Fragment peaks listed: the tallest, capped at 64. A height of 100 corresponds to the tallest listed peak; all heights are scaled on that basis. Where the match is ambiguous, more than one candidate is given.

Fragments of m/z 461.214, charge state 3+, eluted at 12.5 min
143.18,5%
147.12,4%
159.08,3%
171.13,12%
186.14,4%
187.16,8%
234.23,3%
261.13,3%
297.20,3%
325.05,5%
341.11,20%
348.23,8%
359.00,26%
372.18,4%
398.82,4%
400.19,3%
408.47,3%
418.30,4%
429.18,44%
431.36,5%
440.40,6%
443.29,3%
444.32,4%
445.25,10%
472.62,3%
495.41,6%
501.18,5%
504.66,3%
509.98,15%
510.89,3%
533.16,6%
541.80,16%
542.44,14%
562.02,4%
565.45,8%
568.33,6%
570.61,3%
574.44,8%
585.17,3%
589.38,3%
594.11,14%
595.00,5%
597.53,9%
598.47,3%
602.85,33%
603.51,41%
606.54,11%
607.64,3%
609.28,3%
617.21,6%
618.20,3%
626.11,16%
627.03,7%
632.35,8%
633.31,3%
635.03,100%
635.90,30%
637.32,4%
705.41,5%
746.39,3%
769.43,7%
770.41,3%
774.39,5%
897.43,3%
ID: IGEGQQHHM[+15.9949]GGSK
Probability correct: 99%
PTMs: oxidation on M9
Molecular formula: C55H88N20O20S
Share of listed intensity explained: 33%
Cleavages seen: 10 of 12
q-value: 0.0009
Order not shown by the fragments: G4-Q5
Annotated peaks: a2 = 143.18; y1 = 147.12; b2 = 171.13; y2 = 234.23; y4 = 348.23; b8(2+) = 444.32; y5 = 495.41; y10(2+) = 541.80; y11-H2O(2+) = 597.53; y11(2+) = 606.54; y6 = 632.35; y6 iso1 = 633.31; y12(2+) = 635.03; y7 = 769.43; y7 iso1 = 770.41; y8 = 897.43

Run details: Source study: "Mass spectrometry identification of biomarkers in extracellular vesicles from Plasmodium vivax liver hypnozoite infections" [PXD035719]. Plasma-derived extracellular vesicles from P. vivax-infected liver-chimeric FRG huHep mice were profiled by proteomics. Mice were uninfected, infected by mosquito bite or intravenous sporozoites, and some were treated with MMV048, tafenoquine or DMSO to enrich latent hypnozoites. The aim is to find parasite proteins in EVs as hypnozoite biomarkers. Conditions of this sample: material: plasma extracellular vesicles. The protease here was trypsin. Spectra were recorded on Orbitrap Fusion Lumos using HCD fragmentation. The fragment scans are low resolution (about ±0.5 m/z).